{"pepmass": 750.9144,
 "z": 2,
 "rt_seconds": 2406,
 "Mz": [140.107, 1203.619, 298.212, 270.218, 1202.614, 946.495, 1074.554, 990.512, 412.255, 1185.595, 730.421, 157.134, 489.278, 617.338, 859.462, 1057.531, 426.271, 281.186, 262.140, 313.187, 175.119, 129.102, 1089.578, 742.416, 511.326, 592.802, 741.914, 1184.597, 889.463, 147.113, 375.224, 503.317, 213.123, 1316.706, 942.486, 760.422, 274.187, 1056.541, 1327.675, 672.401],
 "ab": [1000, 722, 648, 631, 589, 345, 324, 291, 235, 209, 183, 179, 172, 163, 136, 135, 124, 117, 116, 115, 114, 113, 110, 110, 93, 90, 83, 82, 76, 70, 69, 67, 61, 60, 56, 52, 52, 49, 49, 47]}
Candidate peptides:
  K(+56.03)LNVTEQEKIDK: 90%
PTMs: propionylation on K1 | Calculated mass: 1499.8195 Da | Mass error: -3.5 ppm | Bond coverage: 10 of 11 | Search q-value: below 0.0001 | From protein: Alpha-enolase (ENO1, P06733) | Protein's organism: Homo sapiens | Precursor neutral mass: 1499.814 Da
Peaks accounted for: 129.102 = y1-H2O; 147.113 = y1; 157.134 = a1; 262.140 = y2; 270.218 = a2; 281.186 = b2-NH3; 298.212 = b2; 375.224 = y3; 412.255 = b3; 503.317 = y4; 511.326 = b4; 741.914 = precursor-H2O++; 742.416 = precursor-H2O++ iso1; 760.422 = y6; 889.463 = y7; 990.512 = y8; 1089.578 = y9; 1203.619 = y10; 1316.706 = y11

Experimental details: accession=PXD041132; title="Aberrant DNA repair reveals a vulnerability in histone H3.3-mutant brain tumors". Sample species: Homo sapiens. Experimental condition: strain: U2OS; material: cells (histone gel bands from total extract). The digest was prepared with trypsin. Mass spectrometer: Q Exactive HF. Fragmentation method: HCD.